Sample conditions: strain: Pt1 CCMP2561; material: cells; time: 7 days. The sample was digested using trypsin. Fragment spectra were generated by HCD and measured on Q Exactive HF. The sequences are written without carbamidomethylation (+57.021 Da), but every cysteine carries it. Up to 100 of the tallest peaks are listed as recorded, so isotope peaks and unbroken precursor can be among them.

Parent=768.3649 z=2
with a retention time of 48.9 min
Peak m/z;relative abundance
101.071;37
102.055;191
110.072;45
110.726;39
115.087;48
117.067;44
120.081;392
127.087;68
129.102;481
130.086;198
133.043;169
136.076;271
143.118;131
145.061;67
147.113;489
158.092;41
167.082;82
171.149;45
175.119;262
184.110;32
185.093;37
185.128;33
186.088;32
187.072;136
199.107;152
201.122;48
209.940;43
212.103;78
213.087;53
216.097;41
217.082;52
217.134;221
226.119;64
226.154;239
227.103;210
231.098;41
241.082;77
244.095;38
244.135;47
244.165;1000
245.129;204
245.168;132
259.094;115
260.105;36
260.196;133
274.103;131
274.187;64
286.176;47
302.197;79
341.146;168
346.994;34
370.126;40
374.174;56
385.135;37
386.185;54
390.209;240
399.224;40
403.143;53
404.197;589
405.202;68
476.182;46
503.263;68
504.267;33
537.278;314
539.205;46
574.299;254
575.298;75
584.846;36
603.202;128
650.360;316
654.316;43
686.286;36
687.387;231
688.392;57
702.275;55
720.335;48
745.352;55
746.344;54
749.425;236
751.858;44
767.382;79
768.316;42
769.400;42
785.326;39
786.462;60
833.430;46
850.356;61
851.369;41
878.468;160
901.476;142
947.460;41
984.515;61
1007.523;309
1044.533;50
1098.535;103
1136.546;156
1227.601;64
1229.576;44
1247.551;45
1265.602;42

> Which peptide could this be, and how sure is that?
1. FPENM[Oxidation]DVIAVCPK 99%

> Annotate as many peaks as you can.
ion	m/z
y2	244.165
y3	404.197
y1	147.113
y1-18	129.102
Imm-F	120.081
y5	574.299
y2-18	226.154
y6	687.387
a2	217.134
b2	245.129
y1-17	130.086
Imm-E	102.055
Imm-C(cam)	133.043
PEN internal	341.146
y8	901.476
y2 isotope	245.168
y5 isotope	575.298
y3 isotope	405.202
y4	503.263
y11-64	1227.601
y9-64	984.515
y7	786.462
y6 isotope	688.392
b3	374.174
PENM[Oxidation]DV internal	702.275
y3-18	386.185
NM[Oxidation]DV internal	476.182
DVIA internal	399.224
y4 isotope	504.267

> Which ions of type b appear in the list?
b2 and b3.

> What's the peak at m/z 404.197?
m/z 404.197 is assigned as y3, that is, the last 3 residues (CPK), charge 1+.

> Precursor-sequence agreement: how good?
The theoretical m/z is 768.3653, which gives an error of -0.5 ppm.

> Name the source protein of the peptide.
Ketol-acid reductoisomerase, chloroplastic (PHATRDRAFT_30967, B7GDA6), residues 193 to 205; it is shared, with other genes numbering 1.